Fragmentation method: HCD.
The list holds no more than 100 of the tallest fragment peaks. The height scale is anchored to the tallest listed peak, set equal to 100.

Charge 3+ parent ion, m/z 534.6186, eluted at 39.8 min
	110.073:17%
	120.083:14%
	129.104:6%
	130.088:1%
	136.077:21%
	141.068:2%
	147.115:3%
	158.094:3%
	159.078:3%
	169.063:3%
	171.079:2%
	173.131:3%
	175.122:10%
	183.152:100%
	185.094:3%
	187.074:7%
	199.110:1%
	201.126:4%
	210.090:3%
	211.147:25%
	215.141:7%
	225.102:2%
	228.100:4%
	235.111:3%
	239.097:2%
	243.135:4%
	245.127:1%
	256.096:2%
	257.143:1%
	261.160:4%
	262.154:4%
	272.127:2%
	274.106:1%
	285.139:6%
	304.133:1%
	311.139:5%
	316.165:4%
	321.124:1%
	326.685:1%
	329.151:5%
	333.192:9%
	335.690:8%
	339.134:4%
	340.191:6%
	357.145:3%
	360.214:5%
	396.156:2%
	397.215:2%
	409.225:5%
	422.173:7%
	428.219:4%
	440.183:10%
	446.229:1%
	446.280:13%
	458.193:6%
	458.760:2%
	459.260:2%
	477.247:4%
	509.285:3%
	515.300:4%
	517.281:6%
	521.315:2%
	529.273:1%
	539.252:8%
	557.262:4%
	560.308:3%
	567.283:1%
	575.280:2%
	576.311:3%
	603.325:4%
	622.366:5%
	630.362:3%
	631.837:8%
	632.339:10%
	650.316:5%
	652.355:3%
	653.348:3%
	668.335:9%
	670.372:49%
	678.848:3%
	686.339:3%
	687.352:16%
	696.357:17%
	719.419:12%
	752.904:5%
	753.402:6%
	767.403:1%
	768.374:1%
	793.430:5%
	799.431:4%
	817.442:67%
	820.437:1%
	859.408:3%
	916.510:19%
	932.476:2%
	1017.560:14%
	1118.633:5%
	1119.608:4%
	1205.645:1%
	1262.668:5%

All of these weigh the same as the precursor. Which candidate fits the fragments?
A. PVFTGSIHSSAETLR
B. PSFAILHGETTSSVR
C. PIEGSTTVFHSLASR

Result: C, PIEGSTTVFHSLASR.

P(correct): 0.99
Labelled peaks: 110.07 (immonium H); 120.08 (immonium F); 141.07 (AS-H2O internal); 158.09 (y_1-NH3); 159.08 (AS internal); 169.06 (EG-H2O internal); 173.13 (TV-CO internal); 175.12 (y_1); 183.15 (a_2); 187.07 (EG internal); 201.13 (TV internal); 211.15 (b_2); 215.14 (IE-CO internal); 225.10 (HS internal); 243.14 (IE internal); 245.13 (y_2-NH3); 256.10 (EGS-H2O internal); 257.14 (FH-CO internal); 262.15 (y_2); 274.11 (EGS internal); 285.14 (FH internal); 316.17 (y_3-NH3); 326.69 (y_6-H2O 2+); 333.19 (y_3); 335.69 (y_6 2+); 340.19 (b_3); 397.22 (b_4); 409.23 (y_7 2+); 446.28 (y_4); 458.76 (y_8 2+); 509.29 (y_9 2+); 515.30 (y_5-H2O); 567.28 (b_6-H2O); 603.33 (y_11 2+); 631.84 (y_12 2+); 632.34 (y_12 2+ isotope); 652.36 (y_6-H2O); 653.35 (y_6-NH3); 668.34 (b_7-H2O); 670.37 (y_6); 686.34 (b_7); 687.35 (y_13-H2O 2+); 696.36 (y_13 2+); 752.90 (y_14 2+); 753.40 (y_14 2+ isotope); 767.40 (b_8-H2O); 799.43 (y_7-H2O); 817.44 (y_7); 916.51 (y_8); 932.48 (b_9); 1017.56 (y_9); 1205.65 (y_11); 1262.67 (y_12)